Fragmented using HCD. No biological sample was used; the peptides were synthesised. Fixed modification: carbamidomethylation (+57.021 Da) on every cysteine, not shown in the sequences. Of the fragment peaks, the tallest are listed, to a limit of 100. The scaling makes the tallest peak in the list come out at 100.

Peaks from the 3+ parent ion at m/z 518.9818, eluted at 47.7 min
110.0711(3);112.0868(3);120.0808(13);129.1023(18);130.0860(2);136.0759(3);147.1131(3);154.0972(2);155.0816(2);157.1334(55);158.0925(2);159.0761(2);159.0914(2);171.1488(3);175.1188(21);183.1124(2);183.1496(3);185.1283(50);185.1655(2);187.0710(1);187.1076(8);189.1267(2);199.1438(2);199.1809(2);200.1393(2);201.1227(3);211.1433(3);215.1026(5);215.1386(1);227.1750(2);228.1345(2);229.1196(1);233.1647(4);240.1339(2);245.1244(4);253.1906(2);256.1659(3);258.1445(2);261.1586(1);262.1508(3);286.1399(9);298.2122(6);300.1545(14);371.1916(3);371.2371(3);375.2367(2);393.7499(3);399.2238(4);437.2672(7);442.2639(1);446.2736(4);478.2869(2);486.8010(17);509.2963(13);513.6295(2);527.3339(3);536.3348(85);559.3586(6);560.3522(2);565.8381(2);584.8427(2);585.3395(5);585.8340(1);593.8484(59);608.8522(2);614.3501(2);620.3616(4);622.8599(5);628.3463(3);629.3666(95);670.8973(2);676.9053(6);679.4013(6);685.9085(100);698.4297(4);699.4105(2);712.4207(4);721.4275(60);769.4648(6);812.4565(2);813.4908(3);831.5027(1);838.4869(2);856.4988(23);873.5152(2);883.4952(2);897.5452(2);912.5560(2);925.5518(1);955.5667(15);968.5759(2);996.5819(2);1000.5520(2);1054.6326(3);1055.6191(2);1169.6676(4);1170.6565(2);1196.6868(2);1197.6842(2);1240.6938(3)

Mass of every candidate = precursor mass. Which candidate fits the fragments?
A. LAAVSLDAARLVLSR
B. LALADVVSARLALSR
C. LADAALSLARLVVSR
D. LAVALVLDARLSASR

B. Matched b and y ions stand at 9 for A, 16 for B, 7 for C and 5 for D.

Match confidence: confident
Marked peaks: 112.0868 = R-NH3 immonium, 157.1334 = a2, 158.0925 = y1-NH3, 159.0761 = int SA, 171.1488 = int VV-CO, 175.1188 = y1, 183.1124 = int LS-H2O, 185.1283 = b2, 187.0710 = int AD, 187.1076 = int VS, 199.1438 = int VV, 201.1227 = int LS, 215.1026 = int DV, 240.1339 = int VSA-H2O, 245.1244 = y2-NH3, 256.1659 = int ALA, 258.1445 = int VSA, 262.1508 = y2, 286.1399 = int ADV, 298.2122 = b3, 300.1545 = int LAD, 371.1916 = int ALAD, 375.2367 = y3, 393.7499 = y7^2+, 399.2238 = int LADV, 437.2672 = y8^2+, 446.2736 = y4, 478.2869 = y9-NH3^2+, 486.8010 = y9^2+, 527.3339 = y10-H2O^2+, 536.3348 = y10^2+, 559.3586 = y5, 584.8427 = y11-H2O^2+, 585.3395 = y11-NH3^2+, 593.8484 = y11^2+, 620.3616 = y12-H2O^2+, 629.3666 = y12^2+, 676.9053 = y13-H2O^2+, 685.9085 = y13^2+, 698.4297 = y6-NH3, 712.4207 = y14-H2O^2+, 721.4275 = y14^2+, 769.4648 = y7-NH3, 856.4988 = y8-NH3, 955.5667 = y9-NH3, 996.5819 = b10, 1054.6326 = y10-NH3, 1169.6676 = y11-NH3, 1240.6938 = y12-NH3